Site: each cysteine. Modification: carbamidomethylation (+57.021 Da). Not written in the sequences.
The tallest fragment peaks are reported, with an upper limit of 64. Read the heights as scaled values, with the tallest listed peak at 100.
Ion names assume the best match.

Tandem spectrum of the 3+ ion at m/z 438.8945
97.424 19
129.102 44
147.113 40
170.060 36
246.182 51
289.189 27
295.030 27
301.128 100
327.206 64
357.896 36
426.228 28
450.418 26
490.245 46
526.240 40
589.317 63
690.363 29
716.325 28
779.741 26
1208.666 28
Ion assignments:
y_1: 147.113
y_2: 246.182
y_4: 490.245
y_5: 589.317
y_6: 690.363
b_2: 301.128
b_4: 526.240
y_1-H2O: 129.102
Peptide matches:
* YHPQVTVDEVK [almost certain]
Modifications: none
Mass error: +0.1 ppm
Matched intensity: 55%
Precursor neutral mass: 1313.662 Da
Residues the ladder does not order: Y1-H2, P3-Q4, D8-E9

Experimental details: This one is from Nitrososphaera viennensis EN76. The study examines how the soil ammonia-oxidizing archaeon Nitrososphaera viennensis responds to copper limitation induced by the chelator TETA. Transcriptomics compared copper-limited and copper-replete cultures. Proteomics covered only two copper-limited cultures harvested on day 13, with no control proteomes. The digest was prepared with trypsin. Instrument of acquisition: Q Exactive Plus. Multiply charged fragments may be listed at their singly charged m/z, since the data were charge-deconvoluted.